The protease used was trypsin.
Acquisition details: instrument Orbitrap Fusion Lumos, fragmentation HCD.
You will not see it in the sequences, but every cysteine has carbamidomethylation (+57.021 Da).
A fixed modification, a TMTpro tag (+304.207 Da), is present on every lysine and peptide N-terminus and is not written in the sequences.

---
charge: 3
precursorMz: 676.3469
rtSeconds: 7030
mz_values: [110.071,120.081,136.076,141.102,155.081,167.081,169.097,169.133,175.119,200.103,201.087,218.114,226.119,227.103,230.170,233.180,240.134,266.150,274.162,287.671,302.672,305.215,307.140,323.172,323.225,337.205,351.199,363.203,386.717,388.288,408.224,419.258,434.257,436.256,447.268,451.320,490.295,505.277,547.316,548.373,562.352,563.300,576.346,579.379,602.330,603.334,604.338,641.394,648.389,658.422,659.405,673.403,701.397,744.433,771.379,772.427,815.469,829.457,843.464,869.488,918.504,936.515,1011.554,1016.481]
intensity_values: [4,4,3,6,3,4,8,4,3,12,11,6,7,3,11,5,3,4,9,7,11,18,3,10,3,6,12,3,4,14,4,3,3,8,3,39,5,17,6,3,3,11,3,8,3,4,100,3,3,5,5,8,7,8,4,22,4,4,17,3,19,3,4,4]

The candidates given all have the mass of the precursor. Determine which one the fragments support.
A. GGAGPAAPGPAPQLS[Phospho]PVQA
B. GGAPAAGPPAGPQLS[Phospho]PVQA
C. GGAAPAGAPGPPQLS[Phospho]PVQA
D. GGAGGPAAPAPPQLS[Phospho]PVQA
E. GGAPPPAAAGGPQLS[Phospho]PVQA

D = GGAGGPAAPAPPQLS[Phospho]PVQA.

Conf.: near certain
Ion assignments:
* 200.103 = y2-H2O
* 201.087 = y2-NH3
* 218.114 = y2
* 226.119 = int GPA
* 240.134 = int PAA
* 266.150 = int PAP
* 305.215 = intact tag
* 323.172 = int PPQ
* 363.203 = int PAPP
* 408.224 = int PAAPA
* 419.258 = b2
* 436.256 = int PPQL
* 490.295 = b3
* 505.277 = int PAAPAP
* 547.316 = b4
* 576.346 = a5
* 604.338 = b5
* 701.397 = b6
* 744.433 = a7
* 772.427 = b7
* 815.469 = a8
* 843.464 = b8
* 918.504 = y9-H3PO4
* 1011.554 = b10
* 1016.481 = y9